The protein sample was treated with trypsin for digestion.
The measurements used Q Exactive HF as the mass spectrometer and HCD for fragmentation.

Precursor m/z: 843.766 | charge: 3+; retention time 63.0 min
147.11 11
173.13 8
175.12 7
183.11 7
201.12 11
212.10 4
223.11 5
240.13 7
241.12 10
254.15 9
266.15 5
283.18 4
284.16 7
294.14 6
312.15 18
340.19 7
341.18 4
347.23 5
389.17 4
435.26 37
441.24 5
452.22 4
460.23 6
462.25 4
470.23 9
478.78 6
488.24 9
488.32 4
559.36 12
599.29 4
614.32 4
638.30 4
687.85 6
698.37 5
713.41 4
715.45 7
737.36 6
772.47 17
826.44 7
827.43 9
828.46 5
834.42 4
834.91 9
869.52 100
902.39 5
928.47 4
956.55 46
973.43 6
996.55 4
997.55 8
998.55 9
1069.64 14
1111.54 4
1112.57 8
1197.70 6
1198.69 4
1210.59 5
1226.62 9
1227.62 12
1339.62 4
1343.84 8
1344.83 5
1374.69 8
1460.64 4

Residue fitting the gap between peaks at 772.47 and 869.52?
The peaks are 97.05 apart, matching proline (P) with residue mass 97.05.

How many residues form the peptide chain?
Peptide length = 26 residues.

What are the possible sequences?
VTASEPLETMGSEGALSPGGVASLLR
Chance of being right: 99%
Lower-ranked matches: -

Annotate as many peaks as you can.
y(1) = 175.12, y(4) = 488.32, y(5) = 559.36, y(7) = 715.45, y(8) = 772.47, y(9) = 869.52, y(9)++ = 435.26, y(10) = 956.55, y(10)++ = 478.78, y(11) = 1069.64, y(13) = 1197.70, b(2) = 201.12, b(5) = 488.24, b(7) = 698.37, b(9) = 928.47, b(2)-H2O = 183.11, b(3)-H2O = 254.15, b(4)-H2O = 341.18, b(5)-H2O = 470.23, a(2) = 173.13, int(PGG) = 212.10, int(EPL) = 340.19, int(TASE) = 389.17

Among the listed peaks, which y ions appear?
y1, y4, y5, y7, y8, y9, y10, y11 and y13.

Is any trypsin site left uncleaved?
None.